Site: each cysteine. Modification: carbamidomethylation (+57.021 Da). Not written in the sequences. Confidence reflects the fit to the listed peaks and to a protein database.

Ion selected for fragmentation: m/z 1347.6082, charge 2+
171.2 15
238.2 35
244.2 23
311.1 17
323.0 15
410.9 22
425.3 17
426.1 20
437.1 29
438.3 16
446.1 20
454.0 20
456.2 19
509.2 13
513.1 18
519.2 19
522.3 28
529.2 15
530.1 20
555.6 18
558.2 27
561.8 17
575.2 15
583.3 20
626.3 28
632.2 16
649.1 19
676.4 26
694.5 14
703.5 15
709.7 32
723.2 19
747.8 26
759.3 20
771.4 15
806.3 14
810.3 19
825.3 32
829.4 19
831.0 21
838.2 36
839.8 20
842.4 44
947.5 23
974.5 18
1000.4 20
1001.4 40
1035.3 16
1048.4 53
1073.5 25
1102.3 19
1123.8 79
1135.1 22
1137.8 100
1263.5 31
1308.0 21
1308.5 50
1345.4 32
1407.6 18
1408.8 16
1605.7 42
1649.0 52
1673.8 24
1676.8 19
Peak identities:
  244.2 y2
  1048.4 y10
  1407.6 y13
  1605.7 y15
  1676.8 y16
  575.2 b5
  676.4 b6
  558.2 b5-NH3
  759.3 b7-H2O
  1000.4 b10-H2O
  1001.4 b10-NH3
  947.5 y9 or b9
  1408.8 y13 M+1
Candidate sequences:
  EESTQTTVAAAPTETETPSDSSETPK	0.90
Modifications: none
Monoisotopic mass: 2693.2039 Da
Backbone bonds with an ion: 7 of 25
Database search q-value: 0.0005
Protein: Uncharacterized protein (Tery_3548, Q10YP0)
Position in protein: 39-64
Measured neutral mass: 2693.202 Da

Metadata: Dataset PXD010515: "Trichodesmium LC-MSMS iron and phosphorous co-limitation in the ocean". The sample was taken from Trichodesmium erythraeum IMS101. Recorded for this sample: strain: IMS101. Cleaved with trypsin. Instrument for these spectra: Orbitrap Fusion. Fragment masses are of low resolution, good to about 0.5 m/z.